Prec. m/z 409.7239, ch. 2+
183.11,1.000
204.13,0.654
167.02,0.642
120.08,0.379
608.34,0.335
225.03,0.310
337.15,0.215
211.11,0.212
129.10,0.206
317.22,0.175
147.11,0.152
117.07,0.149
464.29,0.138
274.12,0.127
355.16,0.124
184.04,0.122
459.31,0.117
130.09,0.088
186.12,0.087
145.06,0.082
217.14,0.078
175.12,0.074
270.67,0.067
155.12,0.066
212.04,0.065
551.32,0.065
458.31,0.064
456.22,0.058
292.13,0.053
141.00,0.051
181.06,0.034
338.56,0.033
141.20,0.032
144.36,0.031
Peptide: (-17.03)-QVGSFLGK - 99%
Modified residues: cyclisation to pyroglutamate on the N-terminus | Calculated monoisotopic mass: 817.4334 Da | Precursor error: -0.2 ppm | Bond coverage: 6 of 7 | Protein match: Probable metallo-hydrolase YhfI (yhfI, O07607) | Location: 76-83 | Species: Bacillus subtilis | Observed mass: 817.433 Da | Order not fixed by the main ion series: Q1-V2
Peaks accounted for:
- 147.11: y1
- 204.13: y2
- 317.22: y3
- 464.29: y4
- 551.32: y5
- 608.34: y6
- 211.11: b2
- 355.16: b4
- 129.10: y1-H2O
- 130.09: y1-NH3
- 186.12: y2-H2O
- 337.15: b4-H2O
- 183.11: a2
- 117.07: int. GS-CO
- 145.06: int. GS
- 274.12: int. GSF-H2O
- 292.13: int. GSF
- 120.08: F immonium

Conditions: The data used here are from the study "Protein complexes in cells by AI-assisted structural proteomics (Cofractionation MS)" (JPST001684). The sample analysed here came from Bacillus subtilis subsp. subtilis str. 168. Sample details: strain: 168. Protein cleavage by trypsin. Instrument = Q Exactive.